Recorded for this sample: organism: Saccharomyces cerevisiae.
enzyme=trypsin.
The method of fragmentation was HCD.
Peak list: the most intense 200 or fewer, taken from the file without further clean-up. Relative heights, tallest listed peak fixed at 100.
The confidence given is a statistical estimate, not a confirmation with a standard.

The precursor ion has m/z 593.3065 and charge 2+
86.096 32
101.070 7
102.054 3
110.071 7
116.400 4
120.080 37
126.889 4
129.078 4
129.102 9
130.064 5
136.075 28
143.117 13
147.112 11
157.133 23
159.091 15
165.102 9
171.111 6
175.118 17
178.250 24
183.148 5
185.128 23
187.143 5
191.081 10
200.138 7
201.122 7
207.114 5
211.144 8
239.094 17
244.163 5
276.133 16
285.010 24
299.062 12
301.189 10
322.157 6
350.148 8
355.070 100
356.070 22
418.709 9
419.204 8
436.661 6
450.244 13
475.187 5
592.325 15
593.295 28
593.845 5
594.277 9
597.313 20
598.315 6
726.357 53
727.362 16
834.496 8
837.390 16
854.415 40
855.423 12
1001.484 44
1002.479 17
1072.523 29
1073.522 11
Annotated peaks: y1 +R (175.12), y3 +FQ (450.24), y4 +F (597.31), y5 +E (726.36), y6 +Q (854.42), y7 +F (1001.48), y8 +A (1072.52), b2 +IA (185.13), y6-NH3 (837.39), y6-H2O++ (418.71), a2 (157.13), internal-FQ (276.13), imm L/I (86.10), imm Q (101.07), imm E (102.05), imm F (120.08), y4 13C (598.32), y5 13C (727.36), y6 13C (855.42), y7 13C (1002.48), y8 13C (1073.52)
What it could be:
* IAFQEFFQR: 99%
Precursor error: +0.5 ppm | Explained intensity: 48% | Bonds covered: 7 of 8 | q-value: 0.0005